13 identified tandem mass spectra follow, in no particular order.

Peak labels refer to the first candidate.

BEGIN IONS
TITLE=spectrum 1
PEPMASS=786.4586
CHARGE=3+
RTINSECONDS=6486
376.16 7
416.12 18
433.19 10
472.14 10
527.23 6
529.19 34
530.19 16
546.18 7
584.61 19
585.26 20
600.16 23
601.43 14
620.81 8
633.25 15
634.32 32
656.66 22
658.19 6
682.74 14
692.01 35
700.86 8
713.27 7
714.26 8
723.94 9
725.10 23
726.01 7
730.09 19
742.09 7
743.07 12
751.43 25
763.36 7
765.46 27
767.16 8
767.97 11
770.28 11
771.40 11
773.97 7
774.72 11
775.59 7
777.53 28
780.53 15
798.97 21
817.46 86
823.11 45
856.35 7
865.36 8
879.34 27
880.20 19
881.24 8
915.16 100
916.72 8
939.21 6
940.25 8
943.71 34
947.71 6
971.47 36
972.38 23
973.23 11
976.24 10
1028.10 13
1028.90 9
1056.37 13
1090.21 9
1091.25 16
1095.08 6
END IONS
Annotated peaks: 416.12 -> y3+; 529.19 -> y4+; 700.86 -> b13++; 751.43 -> b14++; 915.16 -> b17++; 971.47 -> b18++; 1028.10 -> b19++; 620.81 -> b11-H2O++; 692.01 -> b13-H2O++; 798.97 -> b15-H2O++; 780.53 -> precursor-H2O+++; 530.19 -> y4+ iso1
Candidate peptides:
- [TMT6plex]-NAIATTTALATAATLDVLIQR [very high, 98%]
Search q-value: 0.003
Measured neutral mass: 2356.354 Da

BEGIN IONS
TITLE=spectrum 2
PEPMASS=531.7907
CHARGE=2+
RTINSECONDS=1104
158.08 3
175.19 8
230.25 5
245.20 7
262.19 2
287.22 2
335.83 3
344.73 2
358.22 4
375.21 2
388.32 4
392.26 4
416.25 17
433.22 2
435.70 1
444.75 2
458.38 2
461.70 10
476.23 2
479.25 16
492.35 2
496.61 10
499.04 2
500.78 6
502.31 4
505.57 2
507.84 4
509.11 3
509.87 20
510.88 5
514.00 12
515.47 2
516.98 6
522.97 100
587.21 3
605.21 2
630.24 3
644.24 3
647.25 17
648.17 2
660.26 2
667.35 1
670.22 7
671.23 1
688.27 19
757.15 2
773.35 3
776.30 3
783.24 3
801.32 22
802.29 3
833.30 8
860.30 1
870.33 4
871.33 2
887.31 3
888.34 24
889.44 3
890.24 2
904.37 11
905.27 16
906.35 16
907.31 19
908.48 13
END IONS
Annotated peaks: 175.19 -> y1+; 375.21 -> y3+; 647.25 -> y6+; 776.30 -> y7+; 416.25 -> b2+; 587.21 -> b4+; 688.27 -> b5+; 801.32 -> b6+; 888.34 -> b7+; 158.08 -> y1-NH3+; 358.22 -> y3-NH3+; 630.24 -> y6-NH3+; 670.22 -> b5-H2O+; 870.33 -> b7-H2O+; 502.31 -> a3+; 773.35 -> a6+; 522.97 -> precursor-H2O++; 648.17 -> y6+ iso1; 802.29 -> b6+ iso1; 889.44 -> b7+ iso1
Candidate peptides:
- [TMT6plex]-GENGTLSR [very high, 99%]
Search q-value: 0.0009
Measured neutral mass: 1061.567 Da

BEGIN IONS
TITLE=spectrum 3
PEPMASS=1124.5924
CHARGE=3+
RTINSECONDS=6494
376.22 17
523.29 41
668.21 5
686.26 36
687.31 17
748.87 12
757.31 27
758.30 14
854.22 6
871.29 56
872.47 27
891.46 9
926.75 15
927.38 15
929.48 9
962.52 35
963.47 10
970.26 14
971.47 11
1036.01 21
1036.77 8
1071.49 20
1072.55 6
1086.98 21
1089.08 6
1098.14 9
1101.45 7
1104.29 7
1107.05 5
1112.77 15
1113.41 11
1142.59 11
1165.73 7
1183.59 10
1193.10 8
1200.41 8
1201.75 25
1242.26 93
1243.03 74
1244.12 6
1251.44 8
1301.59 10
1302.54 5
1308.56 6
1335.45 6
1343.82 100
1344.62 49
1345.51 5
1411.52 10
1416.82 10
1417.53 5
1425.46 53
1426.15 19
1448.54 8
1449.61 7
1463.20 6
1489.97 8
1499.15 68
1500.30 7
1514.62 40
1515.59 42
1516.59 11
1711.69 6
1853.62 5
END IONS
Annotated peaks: 376.22 -> y1+; 523.29 -> y2+; 686.26 -> y3+; 757.31 -> y4+; 871.29 -> y5+; 1071.49 -> y7+; 1200.41 -> y8+; 1301.59 -> y9+; 1448.54 -> y10+; 1514.62 -> b13+; 891.46 -> b16++; 927.38 -> b17++; 962.52 -> b18++; 1036.01 -> b19++; 1086.98 -> b20++; 1201.75 -> b22++; 1308.56 -> b24++; 1343.82 -> b25++; 1425.46 -> b26++; 1499.15 -> b27++; 668.21 -> y3-H2O+; 1183.59 -> y8-NH3+; 1242.26 -> b23-H2O++; 929.48 -> b7+ or y15++; 687.31 -> y3+ iso1; 758.30 -> y4+ iso1; 872.47 -> y5+ iso1; 1072.55 -> y7+ iso1; 1302.54 -> y9+ iso1; 1449.61 -> y10+ iso1; 1515.59 -> b13+ iso1
Candidate peptides:
- [TMT6plex]-GPSPLTM[Oxidation]GAQDTLPVAAAFTETVNAYFK[TMT6plex] [high, 90%]
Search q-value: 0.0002
Measured neutral mass: 3370.755 Da

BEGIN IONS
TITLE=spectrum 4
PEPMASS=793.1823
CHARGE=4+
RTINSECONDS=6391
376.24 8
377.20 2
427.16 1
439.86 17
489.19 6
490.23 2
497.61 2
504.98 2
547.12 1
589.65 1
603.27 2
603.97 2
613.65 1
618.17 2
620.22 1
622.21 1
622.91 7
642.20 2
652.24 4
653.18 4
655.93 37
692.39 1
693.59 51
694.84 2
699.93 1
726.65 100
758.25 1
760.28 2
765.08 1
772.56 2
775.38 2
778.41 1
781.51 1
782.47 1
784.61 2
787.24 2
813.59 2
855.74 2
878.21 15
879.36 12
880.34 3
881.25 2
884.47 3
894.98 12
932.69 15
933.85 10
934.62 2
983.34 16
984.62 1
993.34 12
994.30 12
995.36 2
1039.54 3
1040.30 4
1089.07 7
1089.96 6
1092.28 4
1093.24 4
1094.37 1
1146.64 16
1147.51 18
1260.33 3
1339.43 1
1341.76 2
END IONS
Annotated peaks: 376.24 -> y1+; 489.19 -> y2+; 652.24 -> y3+; 878.21 -> y5+; 439.86 -> y5++; 993.34 -> y6+; 1092.28 -> y7+; 983.34 -> b16++; 1039.54 -> b17++; 1089.07 -> b18++; 1146.64 -> b19++; 377.20 -> y1+ iso1; 490.23 -> y2+ iso1; 1093.24 -> y7+ iso1
Candidate peptides:
- [TMT6plex]-DFVDHIDLVDPVDGVVLVDPEYLK[TMT6plex] [very high, 99%]
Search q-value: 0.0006
Measured neutral mass: 3168.700 Da

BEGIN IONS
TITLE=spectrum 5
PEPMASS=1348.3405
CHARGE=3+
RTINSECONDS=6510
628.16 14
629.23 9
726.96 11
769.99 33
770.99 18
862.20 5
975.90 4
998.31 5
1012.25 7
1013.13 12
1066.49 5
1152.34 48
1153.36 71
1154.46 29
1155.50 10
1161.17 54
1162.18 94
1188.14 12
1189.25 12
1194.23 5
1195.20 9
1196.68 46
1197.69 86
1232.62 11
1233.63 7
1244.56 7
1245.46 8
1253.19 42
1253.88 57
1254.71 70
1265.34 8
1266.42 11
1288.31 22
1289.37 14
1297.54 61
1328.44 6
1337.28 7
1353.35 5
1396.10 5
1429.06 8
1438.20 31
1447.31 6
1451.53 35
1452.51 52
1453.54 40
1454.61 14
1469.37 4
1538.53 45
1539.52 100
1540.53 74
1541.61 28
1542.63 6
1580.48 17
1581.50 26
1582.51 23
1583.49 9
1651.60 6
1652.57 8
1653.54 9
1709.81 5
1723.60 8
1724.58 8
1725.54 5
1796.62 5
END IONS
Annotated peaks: 628.16 -> y6+; 998.31 -> y9+; 1152.34 -> y11+; 1451.53 -> y14+; 1538.53 -> y15+; 769.99 -> y15++; 1651.60 -> y16+; 975.90 -> y19++; 1232.62 -> y24++; 1288.31 -> y25++; 1194.23 -> b8+; 1265.34 -> b9+; 1580.48 -> b12+; 1161.17 -> b19++; 1196.68 -> b20++; 1709.81 -> y33-H2O++; 1253.19 -> b21++ or y12+
Candidate peptides:
- [TMT6plex]-TLYEEAEEASDISQQVANLAISPTTPGPSWPGDALR [high, 90%]
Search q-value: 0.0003
Measured neutral mass: 4042.000 Da

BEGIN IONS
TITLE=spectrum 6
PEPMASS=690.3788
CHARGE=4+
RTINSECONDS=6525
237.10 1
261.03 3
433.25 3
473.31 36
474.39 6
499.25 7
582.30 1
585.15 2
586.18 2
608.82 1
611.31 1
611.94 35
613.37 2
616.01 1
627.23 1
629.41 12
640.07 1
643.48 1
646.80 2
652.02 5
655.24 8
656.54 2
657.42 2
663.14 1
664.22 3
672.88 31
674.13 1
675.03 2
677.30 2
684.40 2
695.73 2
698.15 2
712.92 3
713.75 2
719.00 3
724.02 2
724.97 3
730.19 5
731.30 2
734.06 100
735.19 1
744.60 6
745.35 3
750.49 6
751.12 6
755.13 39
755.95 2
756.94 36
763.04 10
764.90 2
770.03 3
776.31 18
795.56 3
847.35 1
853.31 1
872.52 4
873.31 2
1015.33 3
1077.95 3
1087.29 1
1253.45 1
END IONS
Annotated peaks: 473.31 -> y2+; 586.18 -> y3+; 872.52 -> y14++; 730.19 -> b6+; 1015.33 -> b9+; 655.24 -> y4-H2O+; 1077.95 -> b20-H2O++; 474.39 -> y2+ iso1; 731.30 -> b6+ iso1
Candidate peptides:
- [TMT6plex]-SAPSSAPSTPLSTDAPEFLSIPK[TMT6plex] [high, 90%]
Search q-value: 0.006
Measured neutral mass: 2757.486 Da

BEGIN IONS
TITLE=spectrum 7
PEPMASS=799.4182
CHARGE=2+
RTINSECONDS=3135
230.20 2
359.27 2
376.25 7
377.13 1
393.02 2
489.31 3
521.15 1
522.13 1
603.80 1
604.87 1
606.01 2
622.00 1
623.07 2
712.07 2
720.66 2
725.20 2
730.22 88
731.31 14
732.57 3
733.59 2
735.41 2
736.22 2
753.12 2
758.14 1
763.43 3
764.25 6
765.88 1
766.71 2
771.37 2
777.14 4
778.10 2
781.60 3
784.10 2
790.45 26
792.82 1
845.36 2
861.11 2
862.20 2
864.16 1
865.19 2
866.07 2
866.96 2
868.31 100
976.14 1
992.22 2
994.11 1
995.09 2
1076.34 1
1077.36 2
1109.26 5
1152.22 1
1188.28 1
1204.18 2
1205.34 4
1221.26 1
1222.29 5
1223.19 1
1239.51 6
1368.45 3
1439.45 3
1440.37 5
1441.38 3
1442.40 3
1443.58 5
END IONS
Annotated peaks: 376.25 -> y1+; 489.31 -> y2+; 730.22 -> y5+; 1239.51 -> y9+; 753.12 -> b4+; 868.31 -> b5+; 1109.26 -> b8+; 790.45 -> precursor-H2O++; 377.13 -> y1+ iso1; 731.31 -> y5+ iso1
Candidate peptides:
- [TMT6plex]-ESC[Carbamidomethyl]FDPGSIK[TMT6plex] [very high, 99%]
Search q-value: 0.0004
Measured neutral mass: 1596.822 Da

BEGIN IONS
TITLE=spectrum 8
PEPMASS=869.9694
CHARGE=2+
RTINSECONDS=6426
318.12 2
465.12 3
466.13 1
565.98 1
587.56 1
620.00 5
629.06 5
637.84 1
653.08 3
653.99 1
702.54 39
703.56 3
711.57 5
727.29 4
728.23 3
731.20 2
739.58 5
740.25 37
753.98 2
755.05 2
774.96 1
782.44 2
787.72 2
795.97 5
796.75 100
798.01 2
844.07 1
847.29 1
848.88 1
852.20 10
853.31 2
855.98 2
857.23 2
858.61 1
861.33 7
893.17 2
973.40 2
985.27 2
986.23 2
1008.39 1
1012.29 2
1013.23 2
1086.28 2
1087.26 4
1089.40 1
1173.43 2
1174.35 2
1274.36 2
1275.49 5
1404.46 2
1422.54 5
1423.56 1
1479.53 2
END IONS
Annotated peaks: 465.12 -> y4+; 653.08 -> y6+; 1012.29 -> y9+; 727.29 -> b5+; 1086.28 -> b8+; 466.13 -> y4+ iso1; 653.99 -> y6+ iso1
Candidate peptides:
- [TMT6plex]-LLTAVEETSTFGLE [high, 90%]
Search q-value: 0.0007
Measured neutral mass: 1737.924 Da

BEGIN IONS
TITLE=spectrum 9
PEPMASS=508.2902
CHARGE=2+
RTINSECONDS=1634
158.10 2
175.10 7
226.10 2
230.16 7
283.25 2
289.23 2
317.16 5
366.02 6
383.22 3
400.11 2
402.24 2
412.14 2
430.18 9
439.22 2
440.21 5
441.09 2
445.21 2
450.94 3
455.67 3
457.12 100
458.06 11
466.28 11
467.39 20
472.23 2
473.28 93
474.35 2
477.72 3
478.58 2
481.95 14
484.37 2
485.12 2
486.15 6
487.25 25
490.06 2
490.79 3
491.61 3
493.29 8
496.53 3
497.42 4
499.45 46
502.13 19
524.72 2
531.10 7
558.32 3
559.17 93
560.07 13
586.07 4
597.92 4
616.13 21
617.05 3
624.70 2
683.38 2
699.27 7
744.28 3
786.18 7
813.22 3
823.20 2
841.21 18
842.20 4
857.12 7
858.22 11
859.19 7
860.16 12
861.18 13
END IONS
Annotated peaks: 175.10 -> y1+; 400.11 -> y3+; 457.12 -> y4+; 699.27 -> y6+; 317.16 -> b1+; 430.18 -> b2+; 559.17 -> b3+; 616.13 -> b4+; 841.21 -> b6+; 440.21 -> y4-NH3+; 412.14 -> b2-H2O+; 499.45 -> precursor-H2O++; 441.09 -> y4-NH3+ iso1; 458.06 -> y4+ iso1; 560.07 -> b3+ iso1; 617.05 -> b4+ iso1; 842.20 -> b6+ iso1
Candidate peptides:
- [TMT6plex]-SLEGPQR [high, 95%]
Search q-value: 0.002
Measured neutral mass: 1014.566 Da

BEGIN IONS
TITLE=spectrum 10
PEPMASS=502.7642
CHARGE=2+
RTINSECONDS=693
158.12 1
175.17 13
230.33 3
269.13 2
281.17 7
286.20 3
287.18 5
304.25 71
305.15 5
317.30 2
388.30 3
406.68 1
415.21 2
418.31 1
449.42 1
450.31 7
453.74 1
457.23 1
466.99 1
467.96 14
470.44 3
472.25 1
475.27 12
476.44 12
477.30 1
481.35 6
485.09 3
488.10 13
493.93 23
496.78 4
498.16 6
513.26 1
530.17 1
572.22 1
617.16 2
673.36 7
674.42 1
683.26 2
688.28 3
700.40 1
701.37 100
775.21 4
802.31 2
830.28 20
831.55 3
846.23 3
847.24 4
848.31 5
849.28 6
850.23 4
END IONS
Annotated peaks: 175.17 -> y1+; 304.25 -> y2+; 688.28 -> y6+; 317.30 -> b1+; 388.30 -> b2+; 475.27 -> b3+; 701.37 -> b5+; 830.28 -> b6+; 286.20 -> y2-H2O+; 287.18 -> y2-NH3+; 415.21 -> y3-H2O+; 673.36 -> a5+; 493.93 -> precursor-H2O++
Candidate peptides:
- [TMT6plex]-SASPEER [very high, 99%]
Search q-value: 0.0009
Measured neutral mass: 1003.514 Da

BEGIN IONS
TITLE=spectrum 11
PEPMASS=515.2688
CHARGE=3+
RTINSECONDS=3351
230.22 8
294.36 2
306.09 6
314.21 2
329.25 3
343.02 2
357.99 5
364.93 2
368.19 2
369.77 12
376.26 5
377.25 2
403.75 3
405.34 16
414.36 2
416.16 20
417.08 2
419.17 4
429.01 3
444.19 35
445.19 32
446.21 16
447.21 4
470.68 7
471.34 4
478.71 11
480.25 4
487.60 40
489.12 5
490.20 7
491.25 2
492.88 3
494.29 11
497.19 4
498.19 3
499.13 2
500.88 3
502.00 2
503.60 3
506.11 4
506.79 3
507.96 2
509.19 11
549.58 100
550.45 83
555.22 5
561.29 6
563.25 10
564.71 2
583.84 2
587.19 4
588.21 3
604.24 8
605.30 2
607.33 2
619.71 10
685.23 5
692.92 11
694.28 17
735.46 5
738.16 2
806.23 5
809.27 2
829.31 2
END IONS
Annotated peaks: 306.09 -> y2+; 419.17 -> y3+; 490.20 -> y4+; 604.24 -> y5+; 806.23 -> y7+; 403.75 -> y7++; 564.71 -> y10++; 416.16 -> b2+; 369.77 -> b5++; 809.27 -> b6+; 405.34 -> b6++; 563.25 -> b9++; 619.71 -> b10++; 509.19 -> precursor-H2O+++; 417.08 -> b2+ iso1; 491.25 -> y4+ iso1; 605.30 -> y5+ iso1
Candidate peptides:
- [TMT6plex]-ADPPQAMNALMR [high, 90%]
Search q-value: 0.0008
Measured neutral mass: 1542.785 Da

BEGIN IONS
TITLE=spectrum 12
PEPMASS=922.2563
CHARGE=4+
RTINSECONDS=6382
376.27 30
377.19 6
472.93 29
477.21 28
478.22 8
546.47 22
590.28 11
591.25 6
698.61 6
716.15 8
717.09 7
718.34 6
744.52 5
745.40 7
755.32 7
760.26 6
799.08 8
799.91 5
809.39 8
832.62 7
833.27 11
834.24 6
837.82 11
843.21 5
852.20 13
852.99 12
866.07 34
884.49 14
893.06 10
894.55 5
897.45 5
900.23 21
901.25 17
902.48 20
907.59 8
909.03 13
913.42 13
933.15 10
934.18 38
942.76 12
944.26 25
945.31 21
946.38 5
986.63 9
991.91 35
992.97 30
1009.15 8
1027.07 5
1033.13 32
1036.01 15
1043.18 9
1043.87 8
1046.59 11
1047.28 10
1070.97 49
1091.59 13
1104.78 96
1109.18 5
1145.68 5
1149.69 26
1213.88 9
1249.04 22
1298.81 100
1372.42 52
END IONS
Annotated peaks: 376.27 -> y1+; 477.21 -> y2+; 590.28 -> y3+; 718.34 -> y5+; 944.26 -> y7+; 1091.59 -> y8+; 546.47 -> y8++; 1145.68 -> y20++; 900.23 -> b6+; 893.06 -> b16++; 991.91 -> b18++; 1249.04 -> b23++; 472.93 -> b2+ or y7++; 377.19 -> y1+ iso1; 478.22 -> y2+ iso1; 591.25 -> y3+ iso1
Candidate peptides:
- [TMT6plex]-QDSNLIGPEGGVLSSTVVSQVQAVFPEGALTK[TMT6plex] [high, 90%]
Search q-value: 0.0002
Measured neutral mass: 3684.996 Da

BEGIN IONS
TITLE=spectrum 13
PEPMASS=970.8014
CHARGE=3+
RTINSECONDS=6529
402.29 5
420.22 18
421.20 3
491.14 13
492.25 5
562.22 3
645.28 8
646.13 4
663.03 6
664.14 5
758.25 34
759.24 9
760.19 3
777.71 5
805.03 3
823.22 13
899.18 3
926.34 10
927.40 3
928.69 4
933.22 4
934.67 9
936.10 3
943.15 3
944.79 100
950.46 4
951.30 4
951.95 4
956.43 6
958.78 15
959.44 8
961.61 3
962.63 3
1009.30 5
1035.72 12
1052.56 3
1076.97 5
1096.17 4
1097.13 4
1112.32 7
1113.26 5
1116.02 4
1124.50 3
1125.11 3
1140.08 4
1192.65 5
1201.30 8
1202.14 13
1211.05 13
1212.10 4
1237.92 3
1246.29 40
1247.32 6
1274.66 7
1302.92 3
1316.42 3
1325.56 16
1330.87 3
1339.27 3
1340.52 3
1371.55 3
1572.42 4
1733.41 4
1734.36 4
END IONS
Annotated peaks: 420.22 -> y4+; 491.14 -> y5+; 562.22 -> y6+; 663.03 -> y7+; 823.22 -> y8+; 1009.30 -> y9+; 1096.17 -> y10+; 1339.27 -> y12+; 1076.97 -> y20++; 645.28 -> b4+; 758.25 -> b5+; 926.34 -> b7+; 1112.32 -> b8+; 1371.55 -> b11+; 951.30 -> b16++; 1246.29 -> b21++; 1274.66 -> b22++; 1325.56 -> b23++; 1035.72 -> b17-H2O++ or b17-NH3++; 1211.05 -> b20++ or y11+; 421.20 -> y4+ iso1; 492.25 -> y5+ iso1; 759.24 -> b5+ iso1; 927.40 -> b7+ iso1; 1113.26 -> b8+ iso1
Candidate peptides:
- [TMT6plex]-SSLQLPAWGSDSLQDSWC[Carbamidomethyl]TAAGTSR [very high, 99%]
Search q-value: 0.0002
Measured neutral mass: 2909.382 Da

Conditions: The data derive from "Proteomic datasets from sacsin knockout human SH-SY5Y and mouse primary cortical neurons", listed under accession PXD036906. Sample species: Mus musculus. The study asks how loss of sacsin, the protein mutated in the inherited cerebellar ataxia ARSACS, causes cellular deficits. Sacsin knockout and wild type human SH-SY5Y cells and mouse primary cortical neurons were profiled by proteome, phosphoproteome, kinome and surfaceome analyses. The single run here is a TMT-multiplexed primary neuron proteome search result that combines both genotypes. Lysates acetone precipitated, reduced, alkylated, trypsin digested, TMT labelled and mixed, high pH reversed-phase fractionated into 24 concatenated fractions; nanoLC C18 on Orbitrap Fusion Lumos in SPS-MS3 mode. Protease used: trypsin. Frag. method: CID. Fragment m/z values are accurate only to about 0.5.